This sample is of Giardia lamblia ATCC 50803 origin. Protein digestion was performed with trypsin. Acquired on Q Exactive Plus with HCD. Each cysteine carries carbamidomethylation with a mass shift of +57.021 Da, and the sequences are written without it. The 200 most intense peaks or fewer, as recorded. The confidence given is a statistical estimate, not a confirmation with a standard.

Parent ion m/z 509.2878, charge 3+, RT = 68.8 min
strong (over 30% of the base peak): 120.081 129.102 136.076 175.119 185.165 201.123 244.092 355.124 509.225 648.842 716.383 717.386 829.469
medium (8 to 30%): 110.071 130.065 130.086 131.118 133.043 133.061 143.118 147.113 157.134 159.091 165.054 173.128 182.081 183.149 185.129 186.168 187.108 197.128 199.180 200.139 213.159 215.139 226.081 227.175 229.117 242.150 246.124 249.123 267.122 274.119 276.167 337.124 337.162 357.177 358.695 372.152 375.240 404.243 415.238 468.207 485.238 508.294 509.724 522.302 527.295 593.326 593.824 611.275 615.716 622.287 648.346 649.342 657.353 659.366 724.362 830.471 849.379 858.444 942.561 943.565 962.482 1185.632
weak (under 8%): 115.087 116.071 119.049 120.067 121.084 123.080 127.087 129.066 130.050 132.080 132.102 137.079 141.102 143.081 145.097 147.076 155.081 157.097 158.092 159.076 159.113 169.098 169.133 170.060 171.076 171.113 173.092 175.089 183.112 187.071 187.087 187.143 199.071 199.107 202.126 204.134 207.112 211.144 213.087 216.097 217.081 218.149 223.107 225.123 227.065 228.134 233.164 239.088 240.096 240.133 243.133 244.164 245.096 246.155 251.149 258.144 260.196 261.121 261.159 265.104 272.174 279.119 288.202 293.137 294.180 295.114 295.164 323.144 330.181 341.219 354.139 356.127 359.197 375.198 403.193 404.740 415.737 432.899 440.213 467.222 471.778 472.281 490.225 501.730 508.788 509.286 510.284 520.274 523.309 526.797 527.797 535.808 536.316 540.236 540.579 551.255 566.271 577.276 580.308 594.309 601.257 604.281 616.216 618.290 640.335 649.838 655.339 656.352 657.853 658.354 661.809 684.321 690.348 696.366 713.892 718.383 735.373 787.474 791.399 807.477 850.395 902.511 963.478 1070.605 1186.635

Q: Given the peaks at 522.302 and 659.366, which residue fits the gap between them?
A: The separation is 137.064, consistent with histidine (H) at residue mass 137.059.

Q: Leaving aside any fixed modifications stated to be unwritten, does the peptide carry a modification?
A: Nope.

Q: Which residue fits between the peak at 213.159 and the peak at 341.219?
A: The spacing comes out at 128.060. That corresponds to glutamine (Q), residue mass 128.059.

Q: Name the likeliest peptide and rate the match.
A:
#1 VLQDQLIGHFVTR	0.99

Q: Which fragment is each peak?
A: immonium H at 110.07, immonium F at 120.08, immonium F 13C at 121.08, y1-NH3 at 158.09, y1 at 175.12, a2 at 185.17, a2 13C at 186.17, b2 at 213.16, y2 at 276.17, y5²⁺ at 330.18, b3 at 341.22, LQD internal at 357.18, y6²⁺ at 358.70, y6²⁺ 13C at 359.20, QDQ internal at 372.15, y3 at 375.24, y7²⁺ at 415.24, y7²⁺ 13C at 415.74, y8²⁺ at 471.78, y8²⁺ 13C at 472.28, LQDQ internal at 485.24, precursor³⁺ at 509.29, y4 at 522.30, y4 13C at 523.31, y9-H2O²⁺ at 526.80, y9-NH3²⁺ at 527.30, y9-NH3²⁺ 13C at 527.80, y9²⁺ at 535.81, y10²⁺ at 593.33, y10²⁺ 13C at 593.82, y11-H2O²⁺ at 648.35, y11-NH3²⁺ at 648.84, y11-NH3²⁺ 13C at 649.34, y11-NH3²⁺ 13C2 at 649.84, y11²⁺ at 657.35, y11²⁺ 13C at 657.85, y11²⁺ 13C2 at 658.35, y5 at 659.37, y12²⁺ at 713.89, y6 at 716.38, y6 13C at 717.39, y6 13C2 at 718.38, y7 at 829.47, y7 13C at 830.47, y8 at 942.56, y8 13C at 943.57, y9 at 1070.61, y10 at 1185.63, y10 13C at 1186.64

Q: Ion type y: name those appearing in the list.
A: y1, y2, y3, y4, y5, y6, y7, y8, y9, y10, y11 and y12.

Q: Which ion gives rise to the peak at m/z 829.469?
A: The ion y7 gives the peak at m/z 829.469; it corresponds to the last 7 residues (IGHFVTR), charge 1+.